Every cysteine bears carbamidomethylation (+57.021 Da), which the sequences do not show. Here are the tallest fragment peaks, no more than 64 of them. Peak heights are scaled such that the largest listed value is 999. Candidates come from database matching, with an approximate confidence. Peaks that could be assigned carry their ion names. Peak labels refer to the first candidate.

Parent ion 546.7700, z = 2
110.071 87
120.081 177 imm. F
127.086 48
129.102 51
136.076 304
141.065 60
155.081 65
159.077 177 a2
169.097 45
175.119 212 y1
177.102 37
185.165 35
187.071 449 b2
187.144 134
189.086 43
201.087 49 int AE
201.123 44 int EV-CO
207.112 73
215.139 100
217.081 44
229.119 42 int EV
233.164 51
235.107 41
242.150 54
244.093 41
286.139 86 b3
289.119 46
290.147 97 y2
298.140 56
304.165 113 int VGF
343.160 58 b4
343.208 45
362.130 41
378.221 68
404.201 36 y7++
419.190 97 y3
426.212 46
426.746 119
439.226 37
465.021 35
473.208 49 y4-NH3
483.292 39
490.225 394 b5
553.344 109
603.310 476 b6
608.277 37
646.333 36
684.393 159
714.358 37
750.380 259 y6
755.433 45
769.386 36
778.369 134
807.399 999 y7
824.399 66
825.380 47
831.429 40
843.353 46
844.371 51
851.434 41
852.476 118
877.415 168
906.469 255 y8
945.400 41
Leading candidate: GEVGFLAEDR, 99%
Mods: none | Monoisotopic mass: 1091.5247 Da | Precursor mass error: +0.6 ppm | Intensity explained: 57% | Neutral mass: 1091.525 Da | Order not shown by the fragments: G1-E2

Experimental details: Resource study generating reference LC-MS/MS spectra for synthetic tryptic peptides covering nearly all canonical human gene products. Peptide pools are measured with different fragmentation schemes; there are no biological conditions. Sample conditions: run type: standard. Fragment ions were generated by HCD. The peptides are synthetic standards.